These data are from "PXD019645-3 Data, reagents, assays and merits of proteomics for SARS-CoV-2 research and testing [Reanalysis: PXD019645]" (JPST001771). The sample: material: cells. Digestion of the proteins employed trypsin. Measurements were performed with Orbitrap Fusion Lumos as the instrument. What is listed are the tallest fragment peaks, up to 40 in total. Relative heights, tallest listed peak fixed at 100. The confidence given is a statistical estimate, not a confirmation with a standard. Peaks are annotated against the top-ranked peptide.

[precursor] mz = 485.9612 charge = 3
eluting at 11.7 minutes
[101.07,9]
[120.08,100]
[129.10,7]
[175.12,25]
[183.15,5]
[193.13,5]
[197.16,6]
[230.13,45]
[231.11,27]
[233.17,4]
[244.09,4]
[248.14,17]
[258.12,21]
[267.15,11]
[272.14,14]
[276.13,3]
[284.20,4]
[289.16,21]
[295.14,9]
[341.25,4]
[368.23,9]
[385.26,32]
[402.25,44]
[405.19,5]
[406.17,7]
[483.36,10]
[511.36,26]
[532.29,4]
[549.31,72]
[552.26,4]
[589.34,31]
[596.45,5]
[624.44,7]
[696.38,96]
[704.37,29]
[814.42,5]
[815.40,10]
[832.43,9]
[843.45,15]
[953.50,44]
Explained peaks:
m/z 175.12: y1
m/z 385.26: y3
m/z 193.13: y3 2+
m/z 589.34: y5
m/z 704.37: y6
m/z 832.43: y7
m/z 341.25: b3
m/z 511.36: b5
m/z 624.44: b6
m/z 368.23: y3-NH3
m/z 814.42: y7-H2O
m/z 815.40: y7-NH3
m/z 549.31: y10-H2O 2+
m/z 483.36: a5
m/z 596.45: a6
m/z 244.09: QD internal
m/z 284.20: IGI internal
m/z 101.07: immonium Q
m/z 120.08: immonium F
Leading candidate: KVIGILQDGFPIR, firm, 99%
PTMs: none; Formula: C68H114N18O17; Calculated monoisotopic mass: 1454.8609 Da; Error: +0.6 ppm; Explained intensity: 49%; Backbone bonds with an ion: 7 of 12; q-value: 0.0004; Neutral mass: 1454.862 Da